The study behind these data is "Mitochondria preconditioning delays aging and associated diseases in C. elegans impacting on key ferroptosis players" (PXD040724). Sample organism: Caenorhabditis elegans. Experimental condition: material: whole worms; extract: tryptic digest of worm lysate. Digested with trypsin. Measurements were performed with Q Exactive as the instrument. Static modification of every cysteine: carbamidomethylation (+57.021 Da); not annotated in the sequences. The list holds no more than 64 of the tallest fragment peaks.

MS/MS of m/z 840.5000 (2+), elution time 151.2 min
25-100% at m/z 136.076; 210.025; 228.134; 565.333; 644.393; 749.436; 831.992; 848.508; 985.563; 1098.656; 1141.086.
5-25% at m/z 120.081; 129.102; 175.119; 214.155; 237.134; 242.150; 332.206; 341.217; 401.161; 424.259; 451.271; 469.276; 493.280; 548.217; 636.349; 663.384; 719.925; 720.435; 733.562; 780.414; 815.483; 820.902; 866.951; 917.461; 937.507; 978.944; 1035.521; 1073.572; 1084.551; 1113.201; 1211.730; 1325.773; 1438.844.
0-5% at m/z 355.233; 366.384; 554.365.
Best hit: QLLNILHVIALYNR
Confidence in the match: 99%
Other candidates: none
PTMs: none; Molecular formula: C78H130N22O19; Share of listed intensity explained: 67%; Bonds covered: 9 of 13; From protein: Alpha-1,4 glucan phosphorylase (pygl-1, Q9N5U1); Protein's organism: Caenorhabditis elegans; Precursor neutral mass: 1678.985 Da; Order not fixed by the main ion series: Q1-L2, A10-N13
Labelled peaks:
136.076 → Y immonium
175.119 → y1
214.155 → a2
228.134 → int LN
237.134 → int HV
242.150 → b2
341.217 → int LLN
355.233 → b3
451.271 → b4-18
469.276 → b4
493.280 → y8^2
565.333 → b5-17
636.349 → y5
663.384 → y11^2
719.925 → y12^2
749.436 → y6
815.483 → b7-17
831.992 → prec-17^2
848.508 → y7
985.563 → y8
1098.656 → y9
1211.730 → y10
1325.773 → y11
1438.844 → y12